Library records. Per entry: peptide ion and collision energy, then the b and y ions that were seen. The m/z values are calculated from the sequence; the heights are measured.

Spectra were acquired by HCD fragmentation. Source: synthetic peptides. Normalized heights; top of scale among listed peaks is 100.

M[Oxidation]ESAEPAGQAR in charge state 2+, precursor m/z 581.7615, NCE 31
175.119 3 y1
246.156 3 y2
277.085 31 b2
300.167 9 y6(2+)
364.117 13 b3
431.236 5 y4
435.154 6 b4
502.273 4 y5
564.197 8 b5
599.326 100 y6
728.369 22 y7
799.406 25 y8
886.438 45 y9
1015.480 6 y10

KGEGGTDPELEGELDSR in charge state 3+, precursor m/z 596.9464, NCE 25
175.119 2 y1
186.124 15 b2
245.635 1 y4(2+)
262.151 21 y2
315.166 1 b3
323.146 1 b7(2+)
338.667 2 y6(2+)
371.672 9 b8(2+)
377.178 21 y3
403.188 3 y7(2+)
436.193 14 b9(2+)
459.730 12 y8(2+)
490.262 26 y4
492.735 17 b10(2+)
530.257 3 b6
557.257 14 b11(2+)
572.778 10 y10(2+)
585.767 7 b12(2+)
619.305 15 y5
630.291 2 y11(2+)
645.284 37 b7
650.289 6 b13(2+)
676.326 100 y6
680.815 1 y12(2+)
737.836 1 y14(2+)
742.337 6 b8
802.358 9 y15(2+)
805.369 56 y7
830.868 2 y16(2+)
871.379 87 b9
918.453 15 y8
984.463 23 b10
1113.506 4 b11
1170.527 2 b12
1299.570 2 b13

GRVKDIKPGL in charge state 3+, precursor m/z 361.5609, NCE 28
132.102 19 y1
189.123 7 y2
214.130 73 b2
221.150 8 b4(2+)
264.181 3 y5(2+)
278.664 63 b5(2+)
286.176 100 y3
313.198 33 b3
335.206 5 b6(2+)
385.742 3 y7(2+)
399.253 20 b7(2+)
414.271 66 y4
435.276 1 y8(2+)
441.293 38 b4
447.780 9 b8(2+)
476.290 27 b9(2+)
527.355 22 y5
556.320 50 b5
642.382 23 y6
669.404 15 b6
770.477 1 y7
797.499 19 b7

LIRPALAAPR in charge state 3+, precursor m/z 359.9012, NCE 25
136.589 2 y2(2+)
172.108 2 y3(2+)
175.119 11 y1
192.142 1 b3(2+)
207.627 2 y4(2+)
227.175 2 b2
264.169 1 y5(2+)
272.172 36 y2
276.187 7 b5(2+)
332.729 4 b6(2+)
343.209 36 y3
348.214 2 y7(2+)
368.247 4 b7(2+)
383.277 6 b3
414.246 97 y4
426.264 58 y8(2+)
482.806 100 y9(2+)
527.330 8 y5
551.366 90 b5
598.367 2 y6
664.450 33 b6
695.420 7 y7
735.488 13 b7

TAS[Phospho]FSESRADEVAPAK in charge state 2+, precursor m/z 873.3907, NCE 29
147.113 14 y1
218.150 7 y2
315.203 100 y3
386.240 27 y4
485.308 6 y5
614.351 11 y6
630.315 12 y12(2+)
631.240 4 b11(2+)
703.849 19 y13(2+)
787.348 11 y14(2+)
1043.548 4 y10
1261.473 5 b11
1360.542 5 b12
1431.579 20 b13

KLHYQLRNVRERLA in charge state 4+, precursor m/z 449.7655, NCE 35
242.186 2 b2
473.272 16 y11(3+)
488.283 1 y4
518.959 100 y12(3+)
527.301 2 b8(2+)
556.653 86 y13(3+)
627.873 2 y10(2+)
709.405 5 y11(2+)

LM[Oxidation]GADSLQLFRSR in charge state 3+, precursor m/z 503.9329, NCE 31
175.119 2 y1
261.127 4 b2
318.148 1 b3
403.735 2 y6(2+)
460.277 2 y7(2+)
503.793 39 y8(2+)
561.307 9 y9(2+)
596.825 6 y10(2+)
625.336 100 y11(2+)
698.854 21 y12(2+)

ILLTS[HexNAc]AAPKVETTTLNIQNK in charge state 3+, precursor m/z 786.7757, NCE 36
147.113 5 y1
227.175 100 b2
261.156 48 y2
340.259 18 b3
389.214 22 y3
441.307 7 b4
502.298 22 y4
616.341 29 y5
729.425 18 y6
743.417 38 y13(2+)
778.936 6 y14(2+)
830.473 8 y7
985.556 38 b17(2+)
1032.568 16 y9
1161.611 21 y10
1260.679 18 y11
1485.827 46 y13
1556.864 8 y14

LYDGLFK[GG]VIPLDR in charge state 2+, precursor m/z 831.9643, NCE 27
175.119 7 y1
277.155 4 b2
290.146 3 y2
392.182 5 b3
403.230 2 y3
449.203 7 b4
477.790 2 y7(2+)
500.283 100 y4
551.324 9 y8(2+)
562.287 6 b5
613.367 30 y5
636.377 7 y10(2+)
693.891 12 y11(2+)
709.356 6 b6
712.435 33 y6
775.422 16 y12(2+)
951.493 13 b7
954.573 27 y7
1050.562 17 b8
1101.641 35 y8
1163.646 33 b9
1214.726 3 y9
1271.747 7 y10
1373.783 1 b11
1386.774 11 y11
1488.810 1 b12

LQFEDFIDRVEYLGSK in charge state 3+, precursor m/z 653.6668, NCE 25
242.150 39 b2
291.166 2 y3
389.218 3 b3
476.267 1 y8(2+)
533.780 2 y9(2+)
567.314 1 y5
590.322 2 y10(2+)
663.856 6 y11(2+)
721.370 7 y12(2+)
785.891 13 y13(2+)
859.425 100 y14(2+)
923.455 7 y15(2+)

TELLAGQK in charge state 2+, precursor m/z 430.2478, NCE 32
147.113 15 y1
231.098 100 b2
275.171 7 y2
332.193 35 y3
344.182 14 b3
403.230 68 y4
516.314 55 y5
629.398 98 y6
758.441 13 y7

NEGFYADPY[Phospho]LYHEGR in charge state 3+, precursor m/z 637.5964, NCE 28
175.119 1 y1
232.140 6 y2
244.093 35 b2
301.114 14 b3
331.156 1 y5(2+)
361.183 5 y3
448.183 3 b4
498.242 10 y4
509.213 1 y7(2+)
557.740 100 y8(2+)
615.253 33 y9(2+)
650.772 24 y10(2+)
661.305 10 y5
732.303 21 y11(2+)
774.389 8 y6
805.837 3 y12(2+)
834.348 10 y13(2+)
1017.419 3 y7
1114.472 39 y8
1229.499 11 y9
1300.536 5 y10

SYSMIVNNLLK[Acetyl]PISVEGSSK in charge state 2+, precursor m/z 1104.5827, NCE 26
234.145 1 y2
251.103 1 b2
338.135 6 b3
378.198 6 y4
469.175 8 b4
507.241 10 y5
582.259 8 b5
606.309 4 y6
681.328 3 b6
693.341 19 y7
806.425 1 y8
903.478 100 y9
909.413 3 b8
1022.498 9 b9
1073.584 34 y10
1135.582 4 b10
1186.668 24 y11
1299.752 9 y12
1305.687 6 b11
1413.795 9 y13
1527.838 17 y14
1626.906 13 y15
1739.990 1 y16

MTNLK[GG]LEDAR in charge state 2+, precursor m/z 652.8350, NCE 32
175.119 14 y1
233.095 16 b2
246.156 100 y2
347.138 28 b3
361.183 20 y3
423.227 4 y6(2+)
460.222 8 b4
479.769 12 y7(2+)
490.226 36 y4
536.791 6 y8(2+)
603.310 90 y5
702.360 7 b5
815.444 7 b6
845.448 84 y6
958.532 35 y7
1072.575 46 y8
1173.622 10 y9